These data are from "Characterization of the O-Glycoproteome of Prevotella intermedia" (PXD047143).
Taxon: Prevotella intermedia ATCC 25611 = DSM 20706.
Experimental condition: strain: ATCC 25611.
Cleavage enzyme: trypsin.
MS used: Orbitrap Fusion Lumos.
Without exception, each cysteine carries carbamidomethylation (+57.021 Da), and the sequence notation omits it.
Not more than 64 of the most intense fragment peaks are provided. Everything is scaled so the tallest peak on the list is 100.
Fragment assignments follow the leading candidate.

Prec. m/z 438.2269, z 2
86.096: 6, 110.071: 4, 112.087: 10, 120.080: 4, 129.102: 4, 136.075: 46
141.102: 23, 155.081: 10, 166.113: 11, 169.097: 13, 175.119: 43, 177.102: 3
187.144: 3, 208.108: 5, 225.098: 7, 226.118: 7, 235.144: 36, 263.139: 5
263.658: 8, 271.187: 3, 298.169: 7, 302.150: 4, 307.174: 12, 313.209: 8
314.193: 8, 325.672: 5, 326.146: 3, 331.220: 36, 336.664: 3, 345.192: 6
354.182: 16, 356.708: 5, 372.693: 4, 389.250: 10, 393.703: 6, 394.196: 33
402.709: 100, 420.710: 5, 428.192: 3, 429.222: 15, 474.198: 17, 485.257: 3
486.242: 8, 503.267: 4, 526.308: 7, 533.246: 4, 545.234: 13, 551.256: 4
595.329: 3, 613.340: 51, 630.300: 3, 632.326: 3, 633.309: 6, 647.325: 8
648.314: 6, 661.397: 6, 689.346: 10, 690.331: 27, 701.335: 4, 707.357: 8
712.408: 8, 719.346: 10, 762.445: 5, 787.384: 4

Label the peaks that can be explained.
112.087 is imm R-NH3; 120.080 is imm F; 141.102 is a2+; 155.081 is int(PG); 169.097 is b2+; 175.119 is y1+; 208.108 is b3-H2O+; 226.118 is b3+; 302.150 is int(PGF); 313.209 is y2-H2O+; 314.193 is y2-NH3+; 325.672 is y5++; 331.220 is y2+; 354.182 is y6++; 393.703 is y7-H2O++; 394.196 is y7-NH3++; 402.709 is y7++; 429.222 is precursor-H2O++; 474.198 is int(PGFGD); 485.257 is y4-H2O+; 486.242 is y4-NH3+; 503.267 is y4+; 545.234 is b6+; 630.300 is int(PGFGDR); 632.326 is y5-H2O+; 633.309 is y5-NH3+; 689.346 is y6-H2O+; 690.331 is y6-NH3+; 701.335 is b7+; 707.357 is y6+; 787.384 is y7-NH3+

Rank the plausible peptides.
#1 APGFGDRR - confident, 99%
Likely interfering peptide: YVSHTLR, charge 2, m/z 438.24; its peaks: 263.139 is b2+; 389.250 is y3+; 526.308 is y4+; 613.340 is y5+; 712.408 is y6+